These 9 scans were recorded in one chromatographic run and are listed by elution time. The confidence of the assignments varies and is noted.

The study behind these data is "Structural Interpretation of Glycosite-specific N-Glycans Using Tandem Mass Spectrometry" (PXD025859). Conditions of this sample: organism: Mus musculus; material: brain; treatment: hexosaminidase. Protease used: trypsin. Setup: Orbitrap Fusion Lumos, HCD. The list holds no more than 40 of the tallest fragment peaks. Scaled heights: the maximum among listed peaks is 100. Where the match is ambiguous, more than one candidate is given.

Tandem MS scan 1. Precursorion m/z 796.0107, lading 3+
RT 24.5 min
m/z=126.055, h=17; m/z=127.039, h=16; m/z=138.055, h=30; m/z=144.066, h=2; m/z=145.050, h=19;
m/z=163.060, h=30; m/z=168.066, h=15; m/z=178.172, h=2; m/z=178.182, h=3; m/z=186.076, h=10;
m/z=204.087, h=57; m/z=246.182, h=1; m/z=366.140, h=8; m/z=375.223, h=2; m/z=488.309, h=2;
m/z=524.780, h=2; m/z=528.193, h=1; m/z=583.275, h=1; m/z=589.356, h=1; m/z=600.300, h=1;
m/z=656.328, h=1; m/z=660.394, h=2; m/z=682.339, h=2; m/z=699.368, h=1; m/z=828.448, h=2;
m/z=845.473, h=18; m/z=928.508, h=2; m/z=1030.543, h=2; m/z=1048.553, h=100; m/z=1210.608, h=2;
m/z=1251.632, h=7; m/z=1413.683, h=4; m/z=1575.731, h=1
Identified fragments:
- 246.182: y2 +VK
- 375.223: y3 +E
- 488.309: y4 +I
- 589.356: y5 +T
- 660.394: y6 +A
- 600.300: b6
- 699.368: b7 +V
- 583.275: b6-NH3
- 682.339: b7-NH3
- 138.055: ox HexNAc fragment
- 144.066: ox HexNAc fragment
- 168.066: ox HexNAc-2H2O
- 186.076: ox HexNAc-H2O
- 204.087: ox HexNAc
- 366.140: ox HexHexNAc
- 524.780: Y1^2
- 528.193: ox Hex2HexNAc
- 845.473: Y0
- 1048.553: Y1
- 1251.632: Y2
- 1413.683: Y3
- 1575.731: Y4
Best hit: AN[Glycan:HexNAc2Hex7]ATIEVK
ID confidence: probable, 90%
Stretches of unproven order: A1-N2

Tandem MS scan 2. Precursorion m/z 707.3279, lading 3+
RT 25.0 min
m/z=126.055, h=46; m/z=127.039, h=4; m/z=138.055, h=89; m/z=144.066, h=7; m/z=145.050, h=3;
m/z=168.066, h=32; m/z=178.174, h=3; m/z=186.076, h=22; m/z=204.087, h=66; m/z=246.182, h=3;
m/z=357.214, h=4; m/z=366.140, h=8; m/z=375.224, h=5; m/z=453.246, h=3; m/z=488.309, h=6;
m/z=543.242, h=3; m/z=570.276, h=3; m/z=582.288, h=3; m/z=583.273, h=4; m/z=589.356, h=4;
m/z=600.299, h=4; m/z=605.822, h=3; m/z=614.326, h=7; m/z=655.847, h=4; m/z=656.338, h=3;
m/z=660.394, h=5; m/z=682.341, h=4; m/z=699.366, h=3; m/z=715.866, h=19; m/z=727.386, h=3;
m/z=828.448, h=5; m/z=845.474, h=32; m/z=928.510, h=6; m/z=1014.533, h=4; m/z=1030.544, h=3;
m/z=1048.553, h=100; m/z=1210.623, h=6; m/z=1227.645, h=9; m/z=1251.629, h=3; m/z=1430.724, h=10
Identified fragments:
- 727.386: y6
- 1014.533: y9 +SSL
- 138.055: ox HexNAc fragment
- 144.066: ox HexNAc fragment
- 168.066: ox HexNAc-2H2O
- 186.076: ox HexNAc-H2O
- 204.087: ox HexNAc
- 366.140: ox HexHexNAc
- 614.326: Y0^2
- 715.866: Y1^2
- 1227.645: Y0
- 1430.724: Y1
Best hit: VN[Glycan:HexNAc2Hex3]SSLHSQISR
ID confidence: probable, 90%
Protein: Laminin subunit gamma-1 (Lamc1, P02468) | Organism: Mus musculus | Stretches of unproven order: V1-N2, S3-L5, H6-R11

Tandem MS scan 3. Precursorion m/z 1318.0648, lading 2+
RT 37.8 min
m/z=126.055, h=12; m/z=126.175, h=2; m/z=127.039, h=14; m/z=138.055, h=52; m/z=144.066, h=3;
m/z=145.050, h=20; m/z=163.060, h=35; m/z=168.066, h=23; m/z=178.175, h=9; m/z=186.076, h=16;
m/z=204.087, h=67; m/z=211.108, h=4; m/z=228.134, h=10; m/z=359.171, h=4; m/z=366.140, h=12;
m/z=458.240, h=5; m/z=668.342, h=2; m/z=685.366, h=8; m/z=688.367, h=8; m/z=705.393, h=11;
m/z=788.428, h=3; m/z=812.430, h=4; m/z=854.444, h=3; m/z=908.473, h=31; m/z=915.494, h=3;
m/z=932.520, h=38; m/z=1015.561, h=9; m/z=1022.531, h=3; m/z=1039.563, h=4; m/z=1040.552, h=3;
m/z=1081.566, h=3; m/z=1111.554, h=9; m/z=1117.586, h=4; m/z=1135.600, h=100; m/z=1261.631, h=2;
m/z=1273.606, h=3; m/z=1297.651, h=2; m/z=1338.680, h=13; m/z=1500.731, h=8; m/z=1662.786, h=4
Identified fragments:
- 705.393: y6
- 228.134: b2 +VQ
- 685.366: b6
- 688.367: y6-NH3
- 211.108: b2-NH3
- 668.342: b6-NH3
- 138.055: ox HexNAc fragment
- 144.066: ox HexNAc fragment
- 168.066: ox HexNAc-2H2O
- 186.076: ox HexNAc-H2O
- 204.087: ox HexNAc
- 366.140: ox HexHexNAc
- 932.520: Y0
- 1135.600: Y1
- 1338.680: Y2
- 1500.731: Y3
- 1662.786: Y4
- 359.171: internal PFN
- 458.240: internal PFNV
Best hit: VQPFNVTK carrying about 1703 Da of N-glycan of unsettled composition
ID confidence: probable, 90%

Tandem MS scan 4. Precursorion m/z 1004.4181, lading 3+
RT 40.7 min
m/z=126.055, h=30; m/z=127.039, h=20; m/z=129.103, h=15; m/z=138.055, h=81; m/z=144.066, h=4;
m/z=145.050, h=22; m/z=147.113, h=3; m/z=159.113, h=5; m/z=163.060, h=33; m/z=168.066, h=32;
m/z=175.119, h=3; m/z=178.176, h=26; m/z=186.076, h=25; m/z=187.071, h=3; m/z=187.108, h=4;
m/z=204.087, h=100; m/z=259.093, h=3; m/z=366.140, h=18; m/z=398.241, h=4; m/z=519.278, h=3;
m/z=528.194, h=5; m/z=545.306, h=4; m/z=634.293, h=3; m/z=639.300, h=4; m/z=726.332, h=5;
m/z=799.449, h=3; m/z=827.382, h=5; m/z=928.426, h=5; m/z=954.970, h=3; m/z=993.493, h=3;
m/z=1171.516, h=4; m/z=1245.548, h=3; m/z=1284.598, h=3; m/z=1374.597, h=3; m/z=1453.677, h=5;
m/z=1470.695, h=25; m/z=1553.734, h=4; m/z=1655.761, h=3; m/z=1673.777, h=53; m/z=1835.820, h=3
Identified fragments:
- 147.113: y1 +K
- 639.300: y5
- 726.332: y6 +S
- 827.382: y7 +T
- 928.426: y8 +T
- 1171.516: y10 +EN
- 1284.598: y11 +L
- 187.108: b2 +SV
- 129.103: y1-H2O
- 634.293: y11-NH3^2
- 159.113: a2
- 138.055: ox HexNAc fragment
- 144.066: ox HexNAc fragment
- 168.066: ox HexNAc-2H2O
- 186.076: ox HexNAc-H2O
- 204.087: ox HexNAc
- 366.140: ox HexHexNAc
- 528.194: ox Hex2HexNAc
- 1470.695: Y0
- 1673.777: Y1
- 259.093: internal EE
Best hit: SVLEN[Glycan:HexNAc2Hex7]TTSYEEAK
ID confidence: probable, 90%
Protein: Acid ceramidase (Asah1, Q9WV54) | Organism: Mus musculus | Stretches of unproven order: S1-V2, E4-N5, Y9-A12

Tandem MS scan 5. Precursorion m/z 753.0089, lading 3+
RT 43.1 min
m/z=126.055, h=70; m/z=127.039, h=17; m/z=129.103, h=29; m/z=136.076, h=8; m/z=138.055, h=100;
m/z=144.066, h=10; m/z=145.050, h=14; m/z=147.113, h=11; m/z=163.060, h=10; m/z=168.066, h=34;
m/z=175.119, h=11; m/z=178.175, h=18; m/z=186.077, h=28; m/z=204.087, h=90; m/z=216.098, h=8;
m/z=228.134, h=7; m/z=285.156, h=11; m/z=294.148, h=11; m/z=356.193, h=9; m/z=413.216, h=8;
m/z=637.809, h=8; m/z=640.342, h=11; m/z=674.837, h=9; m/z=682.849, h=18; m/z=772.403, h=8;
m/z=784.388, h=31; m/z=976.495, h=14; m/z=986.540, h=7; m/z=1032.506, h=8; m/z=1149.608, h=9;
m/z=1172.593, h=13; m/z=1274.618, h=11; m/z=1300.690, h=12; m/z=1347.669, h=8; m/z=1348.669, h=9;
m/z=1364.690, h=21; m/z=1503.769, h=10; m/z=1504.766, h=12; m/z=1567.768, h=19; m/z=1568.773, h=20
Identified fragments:
- 147.113: y1 +K
- 294.148: y2 +M[Oxidation]
- 772.403: y6
- 986.540: y8 +TL
- 1149.608: y9 +Y
- 216.098: b2 +TN
- 129.103: y1-H2O
- 138.055: ox HexNAc fragment
- 144.066: ox HexNAc fragment
- 168.066: ox HexNAc-2H2O
- 186.077: ox HexNAc-H2O
- 204.087: ox HexNAc
- 682.849: Y0^2
- 784.388: Y1^2
- 1364.690: Y0
- 1567.768: Y1
- 136.076: imm. Y
- 1568.773: Y1+i
Best hit: TN[Glycan:HexNAc2Hex3]YTLHVIEM[Oxidation]K
ID confidence: probable, 90%
Stretches of unproven order: T1-N2, T4-L5, H6-E9

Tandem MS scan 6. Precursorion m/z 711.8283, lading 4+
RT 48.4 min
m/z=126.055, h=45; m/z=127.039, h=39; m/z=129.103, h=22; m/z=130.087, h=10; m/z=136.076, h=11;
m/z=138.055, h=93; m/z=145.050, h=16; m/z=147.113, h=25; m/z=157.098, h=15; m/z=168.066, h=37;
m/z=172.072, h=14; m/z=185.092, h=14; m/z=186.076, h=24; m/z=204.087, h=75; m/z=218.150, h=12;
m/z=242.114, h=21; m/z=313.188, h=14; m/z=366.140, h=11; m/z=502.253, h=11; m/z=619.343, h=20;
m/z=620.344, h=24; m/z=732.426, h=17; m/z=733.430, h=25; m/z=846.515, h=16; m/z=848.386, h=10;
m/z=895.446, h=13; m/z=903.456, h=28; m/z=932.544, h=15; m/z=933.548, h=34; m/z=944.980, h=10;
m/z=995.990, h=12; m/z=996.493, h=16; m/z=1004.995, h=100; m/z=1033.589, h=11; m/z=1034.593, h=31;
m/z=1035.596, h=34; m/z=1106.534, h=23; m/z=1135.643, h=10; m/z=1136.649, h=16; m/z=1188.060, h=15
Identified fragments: none
Best hit: no confident match

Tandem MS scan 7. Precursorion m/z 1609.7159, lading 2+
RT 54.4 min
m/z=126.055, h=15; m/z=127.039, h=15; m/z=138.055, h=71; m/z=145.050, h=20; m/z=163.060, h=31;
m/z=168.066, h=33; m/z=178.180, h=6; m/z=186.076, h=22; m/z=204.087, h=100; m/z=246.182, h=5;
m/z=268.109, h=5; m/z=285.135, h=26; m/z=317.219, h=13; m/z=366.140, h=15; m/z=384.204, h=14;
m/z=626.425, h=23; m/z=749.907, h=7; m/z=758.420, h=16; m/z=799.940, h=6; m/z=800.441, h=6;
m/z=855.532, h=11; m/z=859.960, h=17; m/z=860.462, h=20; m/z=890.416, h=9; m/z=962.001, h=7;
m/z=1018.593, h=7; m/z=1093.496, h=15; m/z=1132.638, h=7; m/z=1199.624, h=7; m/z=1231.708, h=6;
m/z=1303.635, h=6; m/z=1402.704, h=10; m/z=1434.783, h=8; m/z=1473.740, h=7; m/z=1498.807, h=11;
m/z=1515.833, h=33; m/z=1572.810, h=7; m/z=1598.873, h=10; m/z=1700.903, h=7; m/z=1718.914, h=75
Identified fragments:
- 246.182: y2 +VK
- 317.219: y3 +A
- 626.425: y6 +PLV
- 855.532: y8 +TQ
- 1018.593: y9 +Y
- 1132.638: y10 +N
- 1231.708: y11 +V
- 285.135: b2 +FH
- 384.204: b3 +V
- 890.416: b7
- 1199.624: b10 +PLV
- 138.055: ox HexNAc fragment
- 168.066: ox HexNAc-2H2O
- 186.076: ox HexNAc-H2O
- 204.087: ox HexNAc
- 366.140: ox HexHexNAc
- 758.420: Y0^2
- 859.960: Y1^2
- 1515.833: Y0
- 1718.914: Y1
- 860.462: Y1^2+i
Best hit: FHVN[Glycan:HexNAc2Hex8]YTQPLVAVK
ID confidence: probable, 90%
Stretches of unproven order: F1-H2, T6-Q7, P8-V10, V12-K13

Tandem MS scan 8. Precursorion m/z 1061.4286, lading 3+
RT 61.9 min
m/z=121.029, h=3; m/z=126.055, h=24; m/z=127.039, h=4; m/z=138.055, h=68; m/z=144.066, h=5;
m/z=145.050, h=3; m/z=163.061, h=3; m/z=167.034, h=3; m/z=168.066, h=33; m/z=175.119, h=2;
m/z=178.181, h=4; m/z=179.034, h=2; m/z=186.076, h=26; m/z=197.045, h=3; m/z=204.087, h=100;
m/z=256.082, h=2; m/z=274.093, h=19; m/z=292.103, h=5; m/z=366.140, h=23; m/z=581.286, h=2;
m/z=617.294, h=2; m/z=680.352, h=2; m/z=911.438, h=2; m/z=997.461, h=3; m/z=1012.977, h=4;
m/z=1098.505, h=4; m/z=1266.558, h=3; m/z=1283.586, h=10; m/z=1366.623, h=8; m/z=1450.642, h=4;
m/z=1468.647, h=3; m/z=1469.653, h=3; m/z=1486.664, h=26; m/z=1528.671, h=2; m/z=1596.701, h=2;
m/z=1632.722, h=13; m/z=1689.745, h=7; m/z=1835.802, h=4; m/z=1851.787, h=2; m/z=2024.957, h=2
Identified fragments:
- 175.119: y1 +R
- 581.286: y4 +GWY
- 680.352: y5 +V
- 997.461: y8 +GME
- 1098.505: y9 +T
- 138.055: ox HexNAc fragment
- 144.066: ox HexNAc fragment
- 168.066: ox HexNAc-2H2O
- 186.076: ox HexNAc-H2O
- 204.087: ox HexNAc
- 274.093: ox NeuAc-H2O
- 292.103: ox NeuAc
- 366.140: ox HexHexNAc
- 1283.586: Y0
- 1486.664: Y1
- 1632.722: Y1+Fuc
- 1689.745: Y2
- 1835.802: Y2+Fuc
- 1851.787: Y3
Best hit: N[Glycan:HexNAc4Hex4Fuc1NeuAc1]ATGMEVGWYR picked at isotope +1
ID confidence: probable, 90%
Stretches of unproven order: N1-A2, G4-E6, G8-Y10

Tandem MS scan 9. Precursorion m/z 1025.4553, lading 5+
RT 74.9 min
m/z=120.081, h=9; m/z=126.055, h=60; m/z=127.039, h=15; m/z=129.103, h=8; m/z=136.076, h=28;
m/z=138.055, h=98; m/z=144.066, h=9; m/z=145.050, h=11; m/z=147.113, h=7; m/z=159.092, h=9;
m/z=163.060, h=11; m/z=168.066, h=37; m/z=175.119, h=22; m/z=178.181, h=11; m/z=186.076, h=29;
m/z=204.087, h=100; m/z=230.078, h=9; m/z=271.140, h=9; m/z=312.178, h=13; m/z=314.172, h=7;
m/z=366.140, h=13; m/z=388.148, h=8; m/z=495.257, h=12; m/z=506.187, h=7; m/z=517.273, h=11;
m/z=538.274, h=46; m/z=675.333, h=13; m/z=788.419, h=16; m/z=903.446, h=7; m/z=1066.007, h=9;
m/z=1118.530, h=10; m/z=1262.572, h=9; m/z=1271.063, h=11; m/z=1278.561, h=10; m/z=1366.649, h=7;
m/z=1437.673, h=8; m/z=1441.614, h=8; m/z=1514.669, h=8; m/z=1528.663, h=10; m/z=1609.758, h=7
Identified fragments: none
Best hit: unassigned